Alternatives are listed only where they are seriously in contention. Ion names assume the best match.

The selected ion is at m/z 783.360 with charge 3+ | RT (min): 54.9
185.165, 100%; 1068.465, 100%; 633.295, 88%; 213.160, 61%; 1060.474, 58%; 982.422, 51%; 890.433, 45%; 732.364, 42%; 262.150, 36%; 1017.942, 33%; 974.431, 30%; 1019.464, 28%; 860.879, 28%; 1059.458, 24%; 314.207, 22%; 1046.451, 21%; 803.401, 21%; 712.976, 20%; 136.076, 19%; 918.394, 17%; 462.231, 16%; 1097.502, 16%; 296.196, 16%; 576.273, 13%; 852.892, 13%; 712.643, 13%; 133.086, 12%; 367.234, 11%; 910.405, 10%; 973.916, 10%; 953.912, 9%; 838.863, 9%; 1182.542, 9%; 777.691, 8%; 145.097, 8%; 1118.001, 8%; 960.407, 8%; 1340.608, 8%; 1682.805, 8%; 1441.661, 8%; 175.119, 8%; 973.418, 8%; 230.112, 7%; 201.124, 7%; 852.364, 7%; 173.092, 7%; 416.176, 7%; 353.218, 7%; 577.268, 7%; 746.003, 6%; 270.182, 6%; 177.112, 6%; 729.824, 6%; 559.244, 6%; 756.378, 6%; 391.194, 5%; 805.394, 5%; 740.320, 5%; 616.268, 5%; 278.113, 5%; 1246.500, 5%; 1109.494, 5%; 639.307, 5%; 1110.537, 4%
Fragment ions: 175.119 = y1+ | 974.431 = y17++ | 1017.942 = y18++ | 1068.465 = y19++ | 712.643 = y19+++ | 1118.001 = y20++ | 213.160 = b2+ | 314.207 = b3+ | 1059.458 = y19-H2O++ | 1109.494 = y20-NH3++ | 296.196 = b3-H2O+ | 185.165 = a2+ | 777.691 = precursor-NH3+++ | 136.076 = Imm-Y | 712.976 = y19+++ M+1
Hits:
#1 LVTSPCCIVTSTYGWTANM(+15.99)ER | 0.25
#2 LVTSPCCIVTSTYGW(+15.99)TANMER | 0.05
Precursor neutral mass: 2347.058 Da

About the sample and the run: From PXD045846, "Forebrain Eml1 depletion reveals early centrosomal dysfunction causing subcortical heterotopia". Sample organism: Mus musculus. Sample details: strain: Neuro2A; material: cells; genotype: BioID-EML1 wild type; treatment: biotin; dose: 0.05 mM; extract: streptavidin pull-down of biotinylated proteins. Peptides were produced with trypsin as the protease. Spectra from Q Exactive, fragmentation method HCD.